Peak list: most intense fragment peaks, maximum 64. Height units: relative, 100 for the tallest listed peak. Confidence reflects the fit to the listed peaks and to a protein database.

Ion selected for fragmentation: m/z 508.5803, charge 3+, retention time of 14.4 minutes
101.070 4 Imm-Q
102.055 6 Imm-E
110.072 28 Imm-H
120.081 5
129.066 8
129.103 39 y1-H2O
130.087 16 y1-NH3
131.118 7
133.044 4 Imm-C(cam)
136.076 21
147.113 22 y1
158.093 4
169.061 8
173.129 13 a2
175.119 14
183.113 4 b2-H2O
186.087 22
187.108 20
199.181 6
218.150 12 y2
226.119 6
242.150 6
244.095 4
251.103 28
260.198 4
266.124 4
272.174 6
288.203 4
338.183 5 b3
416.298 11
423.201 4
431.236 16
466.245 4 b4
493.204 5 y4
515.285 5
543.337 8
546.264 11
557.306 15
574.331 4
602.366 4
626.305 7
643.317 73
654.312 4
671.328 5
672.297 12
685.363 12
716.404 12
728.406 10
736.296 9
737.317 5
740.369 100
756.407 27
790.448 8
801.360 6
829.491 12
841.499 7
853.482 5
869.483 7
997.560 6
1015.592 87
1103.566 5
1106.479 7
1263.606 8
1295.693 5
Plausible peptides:
  SLHQVEISHC[+57.0215]DAK (highly likely, 90%)
Backbone bonds with an ion: 5 of 12
Protein's organism: Mus musculus

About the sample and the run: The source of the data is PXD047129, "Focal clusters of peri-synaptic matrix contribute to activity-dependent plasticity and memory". Origin (species): Mus musculus. Proteolysis was carried out with trypsin. Acquisition was done on Q Exactive HF.